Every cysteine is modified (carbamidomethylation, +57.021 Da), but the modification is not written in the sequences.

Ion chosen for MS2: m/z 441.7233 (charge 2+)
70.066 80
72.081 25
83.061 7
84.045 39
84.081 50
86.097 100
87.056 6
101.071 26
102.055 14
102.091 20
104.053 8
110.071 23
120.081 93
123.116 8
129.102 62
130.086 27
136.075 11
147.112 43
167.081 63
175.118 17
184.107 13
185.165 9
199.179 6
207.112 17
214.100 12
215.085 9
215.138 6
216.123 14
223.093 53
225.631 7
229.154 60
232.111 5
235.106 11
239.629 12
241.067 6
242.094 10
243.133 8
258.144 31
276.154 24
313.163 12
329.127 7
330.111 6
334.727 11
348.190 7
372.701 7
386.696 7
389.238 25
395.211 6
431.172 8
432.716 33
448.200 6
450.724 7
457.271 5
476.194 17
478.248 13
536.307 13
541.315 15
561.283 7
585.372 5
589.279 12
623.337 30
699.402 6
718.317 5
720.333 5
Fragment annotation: immonium E-H2O at 84.045 | immonium K-NH3 at 84.081 | immonium L/I at 86.097 | a1+ at 101.071 | immonium E at 102.055 | immonium M at 104.053 | immonium F at 120.081 | y1-H2O+ at 129.102 | y1-NH3+ at 130.086 | y1+ at 147.112 | a2+ at 232.111 | b2-H2O+ at 242.094 | y2-H2O+ at 258.144 | y2+ at 276.154 | b3-H2O+ at 329.127 | b3-NH3+ at 330.111 | internal SFL at 348.190 | y3+ at 389.238 | precursor-H2O++ at 432.716 | b4-H2O+ at 476.194 | y4+ at 536.307 | b5-H2O+ at 589.279 | y5+ at 623.337 | b6-H2O+ at 718.317
Rank 1: QMSFLEK
Conf.: 0.99
Modified residues: none | Elemental formula: C39H63N9O12S | Error: +0.4 ppm | Source protein: Ribosome quality control complex subunit TCF25 (Tcf25, Q8R3L2) | Location: 350-356 | Species: Mus musculus | Precursor neutral mass: 881.432 Da | Residues the ladder does not order: Q1-M2

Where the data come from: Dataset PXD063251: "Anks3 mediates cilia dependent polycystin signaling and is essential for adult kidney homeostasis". Taxon: Mus musculus. The sample: strain: Pkd1 flox/flox; Pax8rtTA; TetOCre; material: primary kidney cell culture; extract: anti-Anks3 immunoprecipitate, 75 kDa gel band. Enzyme used for proteolysis: trypsin. Acquisition was done on Q Exactive Plus.